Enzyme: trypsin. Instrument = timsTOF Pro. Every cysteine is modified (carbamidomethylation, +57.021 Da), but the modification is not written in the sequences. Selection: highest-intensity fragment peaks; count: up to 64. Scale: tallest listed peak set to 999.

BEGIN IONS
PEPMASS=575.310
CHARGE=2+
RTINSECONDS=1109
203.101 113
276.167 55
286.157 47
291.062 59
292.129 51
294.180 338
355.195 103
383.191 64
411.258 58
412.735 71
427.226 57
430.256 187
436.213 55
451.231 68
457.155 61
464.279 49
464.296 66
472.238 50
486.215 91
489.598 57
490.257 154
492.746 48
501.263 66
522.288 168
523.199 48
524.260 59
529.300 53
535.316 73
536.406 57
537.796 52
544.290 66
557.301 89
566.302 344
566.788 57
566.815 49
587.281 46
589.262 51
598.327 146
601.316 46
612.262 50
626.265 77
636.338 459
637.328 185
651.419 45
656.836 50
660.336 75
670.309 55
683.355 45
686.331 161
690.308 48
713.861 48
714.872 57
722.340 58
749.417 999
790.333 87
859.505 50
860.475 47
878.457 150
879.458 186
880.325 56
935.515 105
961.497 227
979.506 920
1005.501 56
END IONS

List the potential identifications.
GITELNEVFK [0.99]

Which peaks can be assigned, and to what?
y2-H2O 276.167 | y2 294.180 | b4-H2O 383.191 | int. ELNE 486.215 | y8²⁺ 490.257 | y4 522.288 | y9-H2O²⁺ 537.796 | prec-H2O²⁺ 566.302 | y5 636.338 | y6 749.417 | y7 878.457 | y8-H2O 961.497 | y8 979.506

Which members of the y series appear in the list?
y2, y4, y5, y6, y7 and y8.

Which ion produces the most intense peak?
m/z 749.417 is identified as y6, representing the last 6 residues (LNEVFK), charge 1+.

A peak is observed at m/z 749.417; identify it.
m/z 749.417 is labelled y6, which refers to the last 6 residues (LNEVFK), charge 1+.